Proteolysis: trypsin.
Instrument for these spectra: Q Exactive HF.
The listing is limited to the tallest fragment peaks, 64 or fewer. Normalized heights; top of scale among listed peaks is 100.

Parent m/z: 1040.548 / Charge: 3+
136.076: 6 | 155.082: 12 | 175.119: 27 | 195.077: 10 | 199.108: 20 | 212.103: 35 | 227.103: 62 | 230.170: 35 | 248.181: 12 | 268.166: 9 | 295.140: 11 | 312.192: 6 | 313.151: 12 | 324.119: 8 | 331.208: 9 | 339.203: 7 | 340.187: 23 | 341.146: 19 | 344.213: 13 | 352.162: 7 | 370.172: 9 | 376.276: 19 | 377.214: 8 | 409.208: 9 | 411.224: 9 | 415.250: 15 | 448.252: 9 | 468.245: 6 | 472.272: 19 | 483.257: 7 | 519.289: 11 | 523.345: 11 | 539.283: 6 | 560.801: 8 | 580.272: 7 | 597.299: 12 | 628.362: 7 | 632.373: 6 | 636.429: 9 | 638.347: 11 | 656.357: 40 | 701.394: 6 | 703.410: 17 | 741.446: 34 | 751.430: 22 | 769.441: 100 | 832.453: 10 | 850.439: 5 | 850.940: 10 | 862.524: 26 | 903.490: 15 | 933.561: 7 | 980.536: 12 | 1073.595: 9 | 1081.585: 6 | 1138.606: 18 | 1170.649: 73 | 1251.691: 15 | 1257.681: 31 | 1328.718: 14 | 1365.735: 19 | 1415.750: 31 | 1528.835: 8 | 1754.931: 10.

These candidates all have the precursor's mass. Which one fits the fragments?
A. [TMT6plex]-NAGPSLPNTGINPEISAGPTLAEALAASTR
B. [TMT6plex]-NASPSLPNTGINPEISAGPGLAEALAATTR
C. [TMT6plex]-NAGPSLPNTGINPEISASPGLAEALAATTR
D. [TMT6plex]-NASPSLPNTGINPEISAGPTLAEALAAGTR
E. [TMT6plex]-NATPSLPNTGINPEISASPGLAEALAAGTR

Select C ([TMT6plex]-NAGPSLPNTGINPEISASPGLAEALAATTR). Counting the matched b and y ions gives 16 for A, 12 for B, 25 for C, 5 for D and 3 for E.

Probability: 0.90
Fragment matches:
- internal GP, 155.082
- y1, 175.119
- internal PE-CO, 199.108
- internal PN, 212.103
- internal PE, 227.103
- whole tag, 230.170
- internal PGL, 268.166
- internal PNT-H2O, 295.140
- internal PNT, 313.151
- internal PGLA, 339.203
- internal PEI, 340.187
- internal NPE, 341.146
- b1, 344.213
- internal PNTG, 370.172
- y3, 377.214
- b2, 415.250
- y4, 448.252
- internal PGLAE, 468.245
- b3, 472.272
- internal PNTGI, 483.257
- y5, 519.289
- internal PGLAEA, 539.283
- internal PNTGIN, 597.299
- a5, 628.362
- y6, 632.373
- b5-H2O, 638.347
- b5, 656.357
- y7, 703.410
- a6, 741.446
- b6-H2O, 751.430
- b6, 769.441
- y8, 832.453
- y9, 903.490
- b8, 980.536
- y11, 1073.595
- b9, 1081.585
- b10, 1138.606
- y12, 1170.649
- b11, 1251.691
- y13, 1257.681
- y14, 1328.718
- b12, 1365.735
- y15, 1415.750
- y16, 1528.835
- y18, 1754.931